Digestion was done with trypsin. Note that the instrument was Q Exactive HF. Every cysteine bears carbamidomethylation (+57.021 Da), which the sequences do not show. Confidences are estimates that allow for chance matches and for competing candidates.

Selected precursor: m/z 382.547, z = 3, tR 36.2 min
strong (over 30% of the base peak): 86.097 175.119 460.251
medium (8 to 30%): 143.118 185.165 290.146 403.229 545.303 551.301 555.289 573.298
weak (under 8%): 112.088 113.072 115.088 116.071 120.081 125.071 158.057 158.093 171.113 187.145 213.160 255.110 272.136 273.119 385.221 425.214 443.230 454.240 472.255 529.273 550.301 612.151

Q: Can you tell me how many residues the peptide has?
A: The peptide has 10 residues.

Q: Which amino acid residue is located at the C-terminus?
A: Arginine, R.

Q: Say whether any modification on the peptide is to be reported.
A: Negative.

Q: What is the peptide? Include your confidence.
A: DRLSTLGLDR 0.99

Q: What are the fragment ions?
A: 86.097 (imm(L/I)), 460.251 (y4), 175.119 (y1), 573.298 (b5), 555.289 (b5-H2O), 290.146 (y2), 143.118 (LG-CO internal), 545.303 (a5), 403.229 (y3), 454.240 (b4-H2O), 273.119 (y2-NH3), 255.110 (b2-NH3), 472.255 (b4), 272.136 (b2), 158.093 (y1-NH3), 385.221 (b3), 171.113 (LG internal), 112.088 (imm(R-NH3)), 443.230 (y4-NH3)

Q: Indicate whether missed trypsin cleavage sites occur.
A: Uncut after R2; total 1.

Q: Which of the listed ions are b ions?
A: b2, b3, b4 and b5.